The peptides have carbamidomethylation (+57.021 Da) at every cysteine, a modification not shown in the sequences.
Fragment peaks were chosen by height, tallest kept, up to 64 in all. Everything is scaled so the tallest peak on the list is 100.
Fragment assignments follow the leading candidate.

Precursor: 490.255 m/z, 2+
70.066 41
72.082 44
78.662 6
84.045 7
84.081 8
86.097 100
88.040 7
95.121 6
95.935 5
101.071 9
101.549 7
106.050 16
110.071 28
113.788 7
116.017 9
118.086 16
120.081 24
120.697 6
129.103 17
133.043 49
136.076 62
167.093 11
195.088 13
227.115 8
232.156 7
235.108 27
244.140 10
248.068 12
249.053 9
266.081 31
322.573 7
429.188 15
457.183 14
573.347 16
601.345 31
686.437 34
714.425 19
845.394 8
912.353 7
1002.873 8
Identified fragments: 106.050: y1 +S | 266.081: y2 +C | 244.140: b2 +SR | 601.345: b5 +LPF | 714.425: b6 +I | 88.040: y1-18 | 248.068: y2-18 | 227.115: b2-17 | 573.347: a5 | 686.437: a6 | 70.066: imm(P) | 86.097: imm(L/I) | 120.081: imm(F) | 133.043: imm(C(cam))
Putative peptide: SRLPFICS, 95%
Mods: only the fixed ones; Elemental formula: C43H70N12O12S; Calculated monoisotopic mass: 978.4957 Da; Share of listed intensity explained: 52%; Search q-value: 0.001; Source protein: Proteoglycan 3 (Predicted) (Prg3, A6HMS6); Position in protein: 217-224; Order taken from the database: S1-R2, L3-F5

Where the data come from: The sample analysed here came from Rattus rattus. Sample details: material: limb bone; extract: acid-insoluble guanidine hydrochloride extract. Proteins were digested with trypsin. For these measurements the instrument was Q Exactive HF.